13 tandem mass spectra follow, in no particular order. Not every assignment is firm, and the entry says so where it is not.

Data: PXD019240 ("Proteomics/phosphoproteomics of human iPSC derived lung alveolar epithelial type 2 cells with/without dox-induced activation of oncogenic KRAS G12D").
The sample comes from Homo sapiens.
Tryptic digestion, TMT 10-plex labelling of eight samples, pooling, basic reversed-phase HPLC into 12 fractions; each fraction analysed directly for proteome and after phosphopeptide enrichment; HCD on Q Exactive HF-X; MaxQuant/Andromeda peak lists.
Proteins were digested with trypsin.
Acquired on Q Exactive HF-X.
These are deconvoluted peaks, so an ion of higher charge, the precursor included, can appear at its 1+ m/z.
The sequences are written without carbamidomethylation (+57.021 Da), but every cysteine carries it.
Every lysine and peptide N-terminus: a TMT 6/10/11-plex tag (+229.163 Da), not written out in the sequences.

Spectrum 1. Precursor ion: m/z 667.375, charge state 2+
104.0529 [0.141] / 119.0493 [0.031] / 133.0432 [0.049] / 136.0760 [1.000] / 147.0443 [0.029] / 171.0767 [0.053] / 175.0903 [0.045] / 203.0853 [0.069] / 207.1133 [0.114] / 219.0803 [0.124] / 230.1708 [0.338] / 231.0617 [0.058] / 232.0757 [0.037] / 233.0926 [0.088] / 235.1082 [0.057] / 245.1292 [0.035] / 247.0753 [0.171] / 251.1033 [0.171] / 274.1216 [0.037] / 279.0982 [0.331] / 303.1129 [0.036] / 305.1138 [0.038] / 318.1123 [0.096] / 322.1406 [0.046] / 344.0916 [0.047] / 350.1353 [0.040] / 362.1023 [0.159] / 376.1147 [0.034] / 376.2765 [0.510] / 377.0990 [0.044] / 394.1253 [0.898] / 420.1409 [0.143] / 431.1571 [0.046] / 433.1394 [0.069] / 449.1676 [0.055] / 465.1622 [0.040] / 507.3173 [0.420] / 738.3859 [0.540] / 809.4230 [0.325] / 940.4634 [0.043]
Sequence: not identified
Neutral mass: 1332.735 Da

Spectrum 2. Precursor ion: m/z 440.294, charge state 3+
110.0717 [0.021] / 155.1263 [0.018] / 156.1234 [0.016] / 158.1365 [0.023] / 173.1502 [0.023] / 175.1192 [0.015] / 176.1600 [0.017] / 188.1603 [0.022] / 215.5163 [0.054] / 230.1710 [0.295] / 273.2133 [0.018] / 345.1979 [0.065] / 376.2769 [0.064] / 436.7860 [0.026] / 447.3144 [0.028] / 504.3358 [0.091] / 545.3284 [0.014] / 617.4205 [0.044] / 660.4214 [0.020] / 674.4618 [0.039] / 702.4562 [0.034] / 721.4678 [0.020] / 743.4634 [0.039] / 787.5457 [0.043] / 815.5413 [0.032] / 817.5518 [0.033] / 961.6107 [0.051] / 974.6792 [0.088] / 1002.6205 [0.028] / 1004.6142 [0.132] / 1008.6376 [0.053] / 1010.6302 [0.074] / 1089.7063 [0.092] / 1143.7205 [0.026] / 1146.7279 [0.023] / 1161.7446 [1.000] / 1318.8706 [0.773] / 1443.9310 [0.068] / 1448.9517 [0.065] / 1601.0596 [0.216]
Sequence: unassigned
Neutral mass: 1317.860 Da

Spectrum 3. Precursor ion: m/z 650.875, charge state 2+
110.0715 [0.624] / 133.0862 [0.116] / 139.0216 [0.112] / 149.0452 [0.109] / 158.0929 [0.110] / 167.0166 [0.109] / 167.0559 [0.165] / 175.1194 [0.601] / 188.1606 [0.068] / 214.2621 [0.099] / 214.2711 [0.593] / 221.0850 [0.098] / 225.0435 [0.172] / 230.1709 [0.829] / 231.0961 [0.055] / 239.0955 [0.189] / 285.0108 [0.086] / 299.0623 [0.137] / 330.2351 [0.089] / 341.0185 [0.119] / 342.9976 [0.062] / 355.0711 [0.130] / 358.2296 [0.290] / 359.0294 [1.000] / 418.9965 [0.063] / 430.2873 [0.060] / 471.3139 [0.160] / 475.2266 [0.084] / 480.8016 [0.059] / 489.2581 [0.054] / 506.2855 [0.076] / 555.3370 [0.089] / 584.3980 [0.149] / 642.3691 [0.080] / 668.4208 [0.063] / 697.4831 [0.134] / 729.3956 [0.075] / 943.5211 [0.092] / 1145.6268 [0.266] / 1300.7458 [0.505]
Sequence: QIIIEANDR (0.85)
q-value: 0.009
Neutral mass: 1299.735 Da
Stretches of unproven order: A6-D8
Labelled peaks:
110.0715 [0.624] <unassigned> / 133.0862 [0.116] <unassigned> / 139.0216 [0.112] <unassigned> / 149.0452 [0.109] <unassigned> / 158.0929 [0.110] <y1-NH3> / 167.0166 [0.109] <unassigned> / 167.0559 [0.165] <unassigned> / 175.1194 [0.601] <y1> / 188.1606 [0.068] <unassigned> / 214.2621 [0.099] <unassigned> / 214.2711 [0.593] <unassigned> / 221.0850 [0.098] <unassigned> / 225.0435 [0.172] <unassigned> / 230.1709 [0.829] <cleaved tag> / 231.0961 [0.055] <unassigned> / 239.0955 [0.189] <unassigned> / 285.0108 [0.086] <unassigned> / 299.0623 [0.137] <unassigned> / 330.2351 [0.089] <a1> / 341.0185 [0.119] <unassigned> / 342.9976 [0.062] <unassigned> / 355.0711 [0.130] <unassigned> / 358.2296 [0.290] <b1> / 359.0294 [1.000] <unassigned> / 418.9965 [0.063] <unassigned> / 430.2873 [0.060] <unassigned> / 471.3139 [0.160] <b2> / 475.2266 [0.084] <y4> / 480.8016 [0.059] <unassigned> / 489.2581 [0.054] <unassigned> / 506.2855 [0.076] <unassigned> / 555.3370 [0.089] <unassigned> / 584.3980 [0.149] <b3> / 642.3691 [0.080] <precursor-NH3++> / 668.4208 [0.063] <unassigned> / 697.4831 [0.134] <b4> / 729.3956 [0.075] <unassigned> / 943.5211 [0.092] <y8> / 1145.6268 [0.266] <unassigned> / 1300.7458 [0.505] <precursor>

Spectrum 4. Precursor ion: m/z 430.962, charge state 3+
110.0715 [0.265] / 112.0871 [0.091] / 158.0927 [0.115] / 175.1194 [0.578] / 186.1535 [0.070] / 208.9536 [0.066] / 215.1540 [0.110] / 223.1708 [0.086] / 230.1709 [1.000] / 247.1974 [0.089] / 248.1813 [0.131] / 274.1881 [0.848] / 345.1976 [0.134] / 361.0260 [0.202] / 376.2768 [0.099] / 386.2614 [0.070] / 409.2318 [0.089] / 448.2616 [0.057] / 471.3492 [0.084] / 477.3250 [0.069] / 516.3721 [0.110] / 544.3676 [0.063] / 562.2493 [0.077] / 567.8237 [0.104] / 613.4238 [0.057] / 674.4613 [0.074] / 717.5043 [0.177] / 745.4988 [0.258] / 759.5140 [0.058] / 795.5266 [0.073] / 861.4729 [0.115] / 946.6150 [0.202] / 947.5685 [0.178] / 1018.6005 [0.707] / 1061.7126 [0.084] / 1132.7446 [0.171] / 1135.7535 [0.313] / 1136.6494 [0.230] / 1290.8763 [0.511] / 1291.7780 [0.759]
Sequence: unassigned
Neutral mass: 1289.864 Da

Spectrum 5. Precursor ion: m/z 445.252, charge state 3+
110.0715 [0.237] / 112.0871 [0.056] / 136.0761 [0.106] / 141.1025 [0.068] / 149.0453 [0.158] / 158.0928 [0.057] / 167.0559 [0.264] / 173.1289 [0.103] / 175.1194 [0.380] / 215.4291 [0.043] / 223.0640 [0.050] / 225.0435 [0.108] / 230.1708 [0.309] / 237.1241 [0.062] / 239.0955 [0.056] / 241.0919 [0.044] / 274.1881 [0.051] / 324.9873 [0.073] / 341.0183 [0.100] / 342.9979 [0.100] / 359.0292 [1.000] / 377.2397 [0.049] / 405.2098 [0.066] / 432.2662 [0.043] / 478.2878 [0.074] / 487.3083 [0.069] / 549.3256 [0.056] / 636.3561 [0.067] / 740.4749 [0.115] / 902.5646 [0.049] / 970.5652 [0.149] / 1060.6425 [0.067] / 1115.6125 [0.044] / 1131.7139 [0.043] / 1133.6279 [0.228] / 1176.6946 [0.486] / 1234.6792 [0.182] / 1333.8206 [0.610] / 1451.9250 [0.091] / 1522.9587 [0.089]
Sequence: not identified
Neutral mass: 1332.734 Da

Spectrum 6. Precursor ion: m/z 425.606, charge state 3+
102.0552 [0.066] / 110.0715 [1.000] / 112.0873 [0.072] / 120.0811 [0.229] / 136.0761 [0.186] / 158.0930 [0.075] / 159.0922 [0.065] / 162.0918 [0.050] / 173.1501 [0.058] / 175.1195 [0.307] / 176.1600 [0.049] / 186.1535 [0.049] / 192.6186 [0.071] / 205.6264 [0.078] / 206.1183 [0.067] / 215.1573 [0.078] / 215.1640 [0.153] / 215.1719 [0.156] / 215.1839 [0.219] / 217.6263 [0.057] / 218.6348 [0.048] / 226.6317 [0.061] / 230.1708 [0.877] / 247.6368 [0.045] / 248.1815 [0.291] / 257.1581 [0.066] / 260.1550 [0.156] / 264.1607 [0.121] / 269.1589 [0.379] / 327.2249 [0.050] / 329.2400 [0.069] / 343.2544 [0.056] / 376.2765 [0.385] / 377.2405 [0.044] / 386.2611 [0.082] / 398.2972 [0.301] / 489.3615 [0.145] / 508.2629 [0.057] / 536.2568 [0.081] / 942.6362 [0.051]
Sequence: no peptide assigned
Neutral mass: 1273.796 Da

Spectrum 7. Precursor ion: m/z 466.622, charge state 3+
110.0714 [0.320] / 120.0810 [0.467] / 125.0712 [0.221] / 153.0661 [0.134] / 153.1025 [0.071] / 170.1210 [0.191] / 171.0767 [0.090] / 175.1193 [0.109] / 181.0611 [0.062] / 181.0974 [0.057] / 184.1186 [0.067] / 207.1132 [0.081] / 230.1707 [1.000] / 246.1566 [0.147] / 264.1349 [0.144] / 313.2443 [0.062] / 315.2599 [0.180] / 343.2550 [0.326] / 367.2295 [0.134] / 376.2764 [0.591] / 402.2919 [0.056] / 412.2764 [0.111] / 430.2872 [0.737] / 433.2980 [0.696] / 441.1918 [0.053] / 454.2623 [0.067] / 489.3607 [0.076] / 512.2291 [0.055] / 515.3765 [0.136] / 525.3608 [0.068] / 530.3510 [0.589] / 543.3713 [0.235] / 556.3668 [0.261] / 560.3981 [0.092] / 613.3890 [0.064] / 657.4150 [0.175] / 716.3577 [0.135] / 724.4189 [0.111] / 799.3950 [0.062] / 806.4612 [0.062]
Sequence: none found
Neutral mass: 1396.844 Da

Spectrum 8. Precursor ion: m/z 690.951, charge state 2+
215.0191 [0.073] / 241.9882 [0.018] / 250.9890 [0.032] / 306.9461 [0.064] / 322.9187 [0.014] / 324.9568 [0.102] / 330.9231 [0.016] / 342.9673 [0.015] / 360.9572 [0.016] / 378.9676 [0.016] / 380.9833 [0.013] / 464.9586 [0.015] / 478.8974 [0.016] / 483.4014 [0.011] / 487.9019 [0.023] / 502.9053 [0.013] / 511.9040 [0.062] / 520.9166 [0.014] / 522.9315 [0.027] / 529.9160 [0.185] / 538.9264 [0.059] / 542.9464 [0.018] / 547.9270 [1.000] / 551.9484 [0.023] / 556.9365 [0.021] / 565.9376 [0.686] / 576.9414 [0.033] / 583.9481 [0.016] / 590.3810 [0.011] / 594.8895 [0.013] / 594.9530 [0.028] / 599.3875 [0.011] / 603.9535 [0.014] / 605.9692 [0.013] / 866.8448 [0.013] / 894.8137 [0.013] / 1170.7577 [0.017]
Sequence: unassigned
Neutral mass: 1379.887 Da

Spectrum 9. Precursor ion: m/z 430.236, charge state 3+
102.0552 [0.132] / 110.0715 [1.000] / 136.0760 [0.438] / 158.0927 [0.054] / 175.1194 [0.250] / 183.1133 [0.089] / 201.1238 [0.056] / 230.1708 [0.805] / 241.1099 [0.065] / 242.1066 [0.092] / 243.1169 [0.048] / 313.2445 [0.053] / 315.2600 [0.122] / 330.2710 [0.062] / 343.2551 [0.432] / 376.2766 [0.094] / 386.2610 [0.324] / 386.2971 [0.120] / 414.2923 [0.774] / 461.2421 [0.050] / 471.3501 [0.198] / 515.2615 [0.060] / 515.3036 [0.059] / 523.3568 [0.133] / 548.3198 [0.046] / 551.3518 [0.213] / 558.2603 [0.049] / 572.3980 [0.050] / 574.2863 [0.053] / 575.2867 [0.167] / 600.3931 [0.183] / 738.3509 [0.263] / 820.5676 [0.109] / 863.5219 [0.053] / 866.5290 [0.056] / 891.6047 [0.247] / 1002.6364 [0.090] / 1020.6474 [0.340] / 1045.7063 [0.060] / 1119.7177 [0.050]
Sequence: unassigned
Neutral mass: 1287.686 Da

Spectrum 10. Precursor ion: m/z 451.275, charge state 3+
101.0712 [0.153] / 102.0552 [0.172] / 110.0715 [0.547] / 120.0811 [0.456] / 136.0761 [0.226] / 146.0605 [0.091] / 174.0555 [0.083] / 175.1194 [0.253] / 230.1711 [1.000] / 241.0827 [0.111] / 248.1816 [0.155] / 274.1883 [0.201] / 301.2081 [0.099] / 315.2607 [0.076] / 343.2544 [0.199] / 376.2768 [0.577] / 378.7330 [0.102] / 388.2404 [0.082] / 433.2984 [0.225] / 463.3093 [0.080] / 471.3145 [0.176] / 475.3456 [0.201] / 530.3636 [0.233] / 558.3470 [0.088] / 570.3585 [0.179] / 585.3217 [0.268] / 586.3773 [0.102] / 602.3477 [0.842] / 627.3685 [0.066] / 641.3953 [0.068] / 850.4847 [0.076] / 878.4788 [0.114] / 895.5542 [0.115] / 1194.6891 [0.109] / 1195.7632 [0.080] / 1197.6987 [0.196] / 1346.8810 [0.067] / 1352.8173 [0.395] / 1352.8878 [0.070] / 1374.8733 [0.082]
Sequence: RTDFQVK (0.50)
Neutral mass: 1350.803 Da
Labelled peaks:
101.0712 [0.153] <immonium Q> / 102.0552 [0.172] <unassigned> / 110.0715 [0.547] <unassigned> / 120.0811 [0.456] <immonium F> / 136.0761 [0.226] <unassigned> / 146.0605 [0.091] <unassigned> / 174.0555 [0.083] <unassigned> / 175.1194 [0.253] <unassigned> / 230.1711 [1.000] <cleaved tag> / 241.0827 [0.111] <unassigned> / 248.1816 [0.155] <unassigned> / 274.1883 [0.201] <unassigned> / 301.2081 [0.099] <unassigned> / 315.2607 [0.076] <unassigned> / 343.2544 [0.199] <unassigned> / 376.2768 [0.577] <y1> / 378.7330 [0.102] <unassigned> / 388.2404 [0.082] <unassigned> / 433.2984 [0.225] <unassigned> / 463.3093 [0.080] <unassigned> / 471.3145 [0.176] <unassigned> / 475.3456 [0.201] <y2> / 530.3636 [0.233] <unassigned> / 558.3470 [0.088] <unassigned> / 570.3585 [0.179] <unassigned> / 585.3217 [0.268] <b3-NH3> / 586.3773 [0.102] <y3-NH3> / 602.3477 [0.842] <b3> / 627.3685 [0.066] <unassigned> / 641.3953 [0.068] <unassigned> / 850.4847 [0.076] <unassigned> / 878.4788 [0.114] <unassigned> / 895.5542 [0.115] <unassigned> / 1194.6891 [0.109] <unassigned> / 1195.7632 [0.080] <unassigned> / 1197.6987 [0.196] <unassigned> / 1346.8810 [0.067] <unassigned> / 1352.8173 [0.395] <unassigned> / 1352.8878 [0.070] <unassigned> / 1374.8733 [0.082] <unassigned>

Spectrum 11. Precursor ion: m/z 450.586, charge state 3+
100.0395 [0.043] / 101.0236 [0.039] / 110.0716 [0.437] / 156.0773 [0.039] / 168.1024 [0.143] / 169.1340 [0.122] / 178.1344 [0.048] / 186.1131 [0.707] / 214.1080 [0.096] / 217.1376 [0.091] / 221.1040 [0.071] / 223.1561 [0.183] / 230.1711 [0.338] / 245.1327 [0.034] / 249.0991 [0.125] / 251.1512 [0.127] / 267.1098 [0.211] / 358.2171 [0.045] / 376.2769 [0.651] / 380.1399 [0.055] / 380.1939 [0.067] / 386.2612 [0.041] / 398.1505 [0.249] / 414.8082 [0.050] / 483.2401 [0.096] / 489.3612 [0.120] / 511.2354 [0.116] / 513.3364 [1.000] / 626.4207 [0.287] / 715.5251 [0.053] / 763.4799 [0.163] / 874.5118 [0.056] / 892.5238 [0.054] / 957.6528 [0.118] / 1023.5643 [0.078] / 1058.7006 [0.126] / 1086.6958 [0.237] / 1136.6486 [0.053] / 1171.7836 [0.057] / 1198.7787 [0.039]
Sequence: none found
Neutral mass: 1348.736 Da

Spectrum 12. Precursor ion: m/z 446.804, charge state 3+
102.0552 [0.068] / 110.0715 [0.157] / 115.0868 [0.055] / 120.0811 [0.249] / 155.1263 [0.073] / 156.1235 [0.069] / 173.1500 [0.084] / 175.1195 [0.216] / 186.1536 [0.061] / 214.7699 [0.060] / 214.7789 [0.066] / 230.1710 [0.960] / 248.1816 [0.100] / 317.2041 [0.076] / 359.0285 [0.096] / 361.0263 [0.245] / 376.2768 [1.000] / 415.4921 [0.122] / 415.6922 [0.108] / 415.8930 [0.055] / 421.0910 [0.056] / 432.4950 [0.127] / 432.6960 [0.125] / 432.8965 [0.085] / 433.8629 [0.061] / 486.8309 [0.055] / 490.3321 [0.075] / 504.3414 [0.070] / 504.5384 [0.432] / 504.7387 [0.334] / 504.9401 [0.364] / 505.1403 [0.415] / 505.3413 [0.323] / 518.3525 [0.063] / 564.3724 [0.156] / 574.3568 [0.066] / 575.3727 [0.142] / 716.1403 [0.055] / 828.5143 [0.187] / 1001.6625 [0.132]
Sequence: unidentified
Neutral mass: 1337.390 Da

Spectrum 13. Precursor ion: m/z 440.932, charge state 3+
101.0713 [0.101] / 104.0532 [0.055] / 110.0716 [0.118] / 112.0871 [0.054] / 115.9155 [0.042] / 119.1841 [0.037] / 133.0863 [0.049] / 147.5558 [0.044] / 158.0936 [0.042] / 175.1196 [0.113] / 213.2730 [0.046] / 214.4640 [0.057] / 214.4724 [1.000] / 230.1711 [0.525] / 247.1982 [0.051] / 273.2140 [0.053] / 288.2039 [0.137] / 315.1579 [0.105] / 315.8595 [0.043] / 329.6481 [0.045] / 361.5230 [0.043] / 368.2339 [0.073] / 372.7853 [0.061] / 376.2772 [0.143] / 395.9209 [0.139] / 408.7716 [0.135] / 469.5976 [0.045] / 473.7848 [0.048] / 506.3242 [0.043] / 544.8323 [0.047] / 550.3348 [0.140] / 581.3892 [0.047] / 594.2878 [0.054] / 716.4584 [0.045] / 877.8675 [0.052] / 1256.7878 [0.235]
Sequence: no peptide assigned
Neutral mass: 1319.774 Da